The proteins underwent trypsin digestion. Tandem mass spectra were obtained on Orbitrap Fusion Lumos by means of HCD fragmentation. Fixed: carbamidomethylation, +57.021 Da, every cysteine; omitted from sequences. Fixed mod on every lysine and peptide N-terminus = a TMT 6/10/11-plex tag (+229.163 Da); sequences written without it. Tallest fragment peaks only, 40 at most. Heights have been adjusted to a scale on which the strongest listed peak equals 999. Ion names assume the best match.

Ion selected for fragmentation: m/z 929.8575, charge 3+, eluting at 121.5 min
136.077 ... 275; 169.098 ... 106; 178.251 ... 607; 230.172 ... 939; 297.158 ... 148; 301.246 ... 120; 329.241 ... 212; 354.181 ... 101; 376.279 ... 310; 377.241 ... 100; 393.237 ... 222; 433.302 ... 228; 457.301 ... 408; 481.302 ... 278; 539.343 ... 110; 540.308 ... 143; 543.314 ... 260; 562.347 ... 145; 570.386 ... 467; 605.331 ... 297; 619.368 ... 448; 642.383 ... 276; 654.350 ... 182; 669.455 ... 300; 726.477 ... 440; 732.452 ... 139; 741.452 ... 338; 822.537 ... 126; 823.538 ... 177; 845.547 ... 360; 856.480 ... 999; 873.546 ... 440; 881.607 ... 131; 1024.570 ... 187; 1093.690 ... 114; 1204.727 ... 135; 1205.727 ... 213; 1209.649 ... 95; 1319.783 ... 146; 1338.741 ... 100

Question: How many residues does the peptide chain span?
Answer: Residues: 23.

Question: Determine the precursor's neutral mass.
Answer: Evaluating 3 × (m/z − 1.00728) gives 2786.551 Da.

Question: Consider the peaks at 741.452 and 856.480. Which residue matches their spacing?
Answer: The separation is 115.028, consistent with aspartate (D) at residue mass 115.027.

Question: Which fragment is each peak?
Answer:
376.279  y1 +K
433.302  y2 +G
562.347  y3 +E
619.368  y4 +G
732.452  y5 +I
543.314  b3 +NAQ
642.383  b4 +V
741.452  b5 +V
856.480  b6 +D
1024.570  b8 +PA
1209.649  b10 +QG
297.158  internal-PAQ
354.181  internal-PAQG
136.077  imm. Y
230.172  cleaved tag

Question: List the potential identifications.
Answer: NAQVVDPAQGLSGVYDVLIGEGK (very strong)

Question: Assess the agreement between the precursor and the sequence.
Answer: The computed m/z is 929.8479; the error is therefore +10.3 ppm.

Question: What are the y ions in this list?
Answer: y1, y2, y3, y4 and y5.

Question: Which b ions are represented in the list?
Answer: b3, b4, b5, b6, b8 and b10.